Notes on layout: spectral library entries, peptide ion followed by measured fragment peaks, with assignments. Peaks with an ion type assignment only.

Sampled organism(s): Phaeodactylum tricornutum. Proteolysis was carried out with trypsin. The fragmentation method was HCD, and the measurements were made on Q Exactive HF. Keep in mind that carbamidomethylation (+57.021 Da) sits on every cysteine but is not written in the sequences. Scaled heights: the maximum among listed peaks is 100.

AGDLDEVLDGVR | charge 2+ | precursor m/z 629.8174
1015.533 (15) (y9)
902.460 (80) (y8)
787.431 (44) (y7)
769.414 (11) (y7-H2O)
658.385 (40) (y6)
559.321 (56) (y5)
446.235 (22) (y4)
358.164 (19) (internal LDE)
344.146 (19) (internal DLD)
331.209 (100) (y3)
286.139 (11) (internal GDL)
274.187 (27) (y2)
244.093 (96) (b3)
175.119 (70) (y1)
158.092 (16) (y1-NH3)
129.066 (37) (b2)
102.055 (10) (immonium E)
101.071 (14) (a2)
How sure: 99%